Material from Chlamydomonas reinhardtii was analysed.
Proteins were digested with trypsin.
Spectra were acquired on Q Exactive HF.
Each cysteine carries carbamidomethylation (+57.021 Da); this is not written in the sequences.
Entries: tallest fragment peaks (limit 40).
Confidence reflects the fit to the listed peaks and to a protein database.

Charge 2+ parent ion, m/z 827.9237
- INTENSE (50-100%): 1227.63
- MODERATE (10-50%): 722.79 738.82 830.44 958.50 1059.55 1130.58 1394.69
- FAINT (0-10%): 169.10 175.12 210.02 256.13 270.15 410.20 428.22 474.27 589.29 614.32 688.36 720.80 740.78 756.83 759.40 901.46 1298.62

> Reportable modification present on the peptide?
Modifications to report: none.

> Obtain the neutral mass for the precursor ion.
The expression (m/z − 1.00728) × 2 evaluates to 1653.833 Da.

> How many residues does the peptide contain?
Peptide length = 18 residues.

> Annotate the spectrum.
y1 175.12 | y4 474.27 | y5 589.29 | y6 688.36 | y7 759.40 | y8 830.44 | y9 901.46 | y10 958.50 | y11 1059.55 | y12 1130.58 | y13 1227.63 | y13²⁺ 614.32 | b5 428.22 | b5-H2O 410.20 | int PA 169.10 | int ASP 256.13 | int PAT 270.15

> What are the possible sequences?
TASPAPATGAAAVDALDR
Reliability: almost certain

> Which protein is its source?
DUF1214 domain-containing protein (CHLRE_01g018450v5, A0A2K3E602), residues 46 to 63.

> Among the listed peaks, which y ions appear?
y1, y4, y5, y6, y7, y8, y9, y10, y11, y12 and y13.

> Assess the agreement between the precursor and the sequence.
Theoretical m/z = 827.9234, thus error = +0.4 ppm.

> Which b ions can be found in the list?
b5.